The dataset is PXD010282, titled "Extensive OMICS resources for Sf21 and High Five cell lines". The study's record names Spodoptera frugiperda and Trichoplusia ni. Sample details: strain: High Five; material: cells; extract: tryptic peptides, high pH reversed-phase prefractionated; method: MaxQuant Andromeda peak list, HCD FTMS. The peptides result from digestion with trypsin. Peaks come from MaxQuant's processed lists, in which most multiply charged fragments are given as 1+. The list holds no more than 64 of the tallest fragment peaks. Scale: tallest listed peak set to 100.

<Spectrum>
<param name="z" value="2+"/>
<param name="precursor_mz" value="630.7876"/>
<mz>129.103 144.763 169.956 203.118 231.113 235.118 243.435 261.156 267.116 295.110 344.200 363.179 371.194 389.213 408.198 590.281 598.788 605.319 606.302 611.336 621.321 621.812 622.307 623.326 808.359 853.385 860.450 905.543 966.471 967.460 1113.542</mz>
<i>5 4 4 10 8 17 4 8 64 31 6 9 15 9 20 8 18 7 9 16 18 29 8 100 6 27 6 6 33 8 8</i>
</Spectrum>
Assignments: 261.16 y2 +NK | 389.21 y3 +Q | 623.33 y5 +PH | 853.39 y7 +DD | 966.47 y8 +L | 1113.54 y9 +F | 295.11 b2 +M[Oxidation]F | 408.20 b3 +L | 129.10 y1-H2O | 606.30 y5-NH3 | 231.11 b2-CH4SO | 344.20 b3-CH4SO | 808.36 b7-CH4SO | 267.12 a2 | 598.79 p-CH4SO++ | 235.12 internal PH | 363.18 internal PHQ
Proposed peptide: M[Oxidation]FLDDPHQNK, probability 99%
Chemical formula: C54H81N15O18S; Calculated mass: 1259.5605 Da; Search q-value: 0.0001; From protein: Aspartate aminotransferase (LOC113492937, A0A7E5VE02); Protein positions: 22-31; Residues the ladder does not order: P6-H7, N9-K10